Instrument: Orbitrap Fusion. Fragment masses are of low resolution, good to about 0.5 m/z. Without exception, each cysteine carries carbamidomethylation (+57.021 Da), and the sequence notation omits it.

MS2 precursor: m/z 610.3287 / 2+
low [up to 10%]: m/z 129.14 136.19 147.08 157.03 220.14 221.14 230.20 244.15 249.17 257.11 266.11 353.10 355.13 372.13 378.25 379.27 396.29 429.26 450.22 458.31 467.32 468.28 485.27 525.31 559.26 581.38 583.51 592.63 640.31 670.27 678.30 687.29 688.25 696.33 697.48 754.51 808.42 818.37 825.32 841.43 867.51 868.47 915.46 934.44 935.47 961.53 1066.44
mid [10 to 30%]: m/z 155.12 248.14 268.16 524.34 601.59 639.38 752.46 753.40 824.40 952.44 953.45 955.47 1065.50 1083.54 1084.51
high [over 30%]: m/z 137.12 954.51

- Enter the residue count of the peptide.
  10 residues.

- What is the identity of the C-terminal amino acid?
  K = lysine.

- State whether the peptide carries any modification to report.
  Yes, it bears a heavy SILAC label on K1 and a heavy SILAC label on K10.

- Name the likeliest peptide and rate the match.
  - K[Label:13C(6)15N(2)]QEEETAQLK[Label:13C(6)15N(2)], confident

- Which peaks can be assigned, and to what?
  y1-H2O 137.12
y9 1083.54
b2-NH3 248.14
y8 955.47
y1 155.12
precursor-H2O++ 601.59
b8 952.44
y9 isotope 1084.51
y2 268.16
b7 824.40
b8 isotope 953.45
b9 1065.50
y3-NH3 379.27
b8-H2O 934.44
y3 396.29
y3-H2O 378.25
b7 isotope 825.32
y4-NH3 450.22
y7-H2O 808.42
y4 467.32

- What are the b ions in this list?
  b7, b8 and b9.

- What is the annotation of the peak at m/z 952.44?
  You are looking at b8 at m/z 952.44, which corresponds to the first 8 residues (KQEEETAQ), charge 1+.

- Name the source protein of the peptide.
  Rab GTPase-activating protein 1-like, isoform 10 (RABGAP1L, B7ZAP0), residues 78 to 87.

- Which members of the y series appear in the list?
  y1, y2, y3, y4, y8 and y9.